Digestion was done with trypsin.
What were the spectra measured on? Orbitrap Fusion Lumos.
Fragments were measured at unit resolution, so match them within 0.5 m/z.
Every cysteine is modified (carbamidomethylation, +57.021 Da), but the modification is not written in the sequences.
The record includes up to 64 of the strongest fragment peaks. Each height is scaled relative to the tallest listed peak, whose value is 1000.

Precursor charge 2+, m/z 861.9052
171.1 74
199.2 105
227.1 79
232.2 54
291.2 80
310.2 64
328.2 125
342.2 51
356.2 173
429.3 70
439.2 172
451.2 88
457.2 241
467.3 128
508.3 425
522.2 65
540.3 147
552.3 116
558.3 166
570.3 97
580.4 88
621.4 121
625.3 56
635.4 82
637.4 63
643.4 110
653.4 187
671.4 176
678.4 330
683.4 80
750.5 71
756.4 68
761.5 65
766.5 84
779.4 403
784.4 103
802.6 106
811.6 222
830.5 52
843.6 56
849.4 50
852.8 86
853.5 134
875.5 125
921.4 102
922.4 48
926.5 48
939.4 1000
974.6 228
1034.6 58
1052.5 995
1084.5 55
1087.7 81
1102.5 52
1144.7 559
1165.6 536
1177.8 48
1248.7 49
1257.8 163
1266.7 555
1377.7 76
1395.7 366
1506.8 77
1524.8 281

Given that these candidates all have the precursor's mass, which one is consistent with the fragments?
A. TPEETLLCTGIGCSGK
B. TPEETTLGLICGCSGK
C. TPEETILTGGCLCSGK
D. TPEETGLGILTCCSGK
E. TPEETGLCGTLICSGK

Option A, TPEETLLCTGIGCSGK.

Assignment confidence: secure
Explained peaks:
171.1	a2
199.2	b2
291.2	y3
310.2	b3-H2O
328.2	b3
429.3	a4
439.2	b4-H2O
451.2	y4
457.2	b4
508.3	y5
540.3	b5-H2O
558.3	b5
621.4	y6
643.4	a6
653.4	b6-H2O
671.4	b6
678.4	y7
756.4	a7
761.5	y8-H2O
766.5	b7-H2O
779.4	y8
784.4	b7
802.6	y15-H2O^2+
811.6	y15^2+
852.8	precursor-H2O^2+
921.4	y9-H2O
926.5	b8-H2O
939.4	y9
1034.6	y10-H2O
1052.5	y10
1084.5	b10-H2O
1102.5	b10
1165.6	y11
1248.7	y12-H2O
1266.7	y12
1377.7	y13-H2O
1395.7	y13
1506.8	y14-H2O
1524.8	y14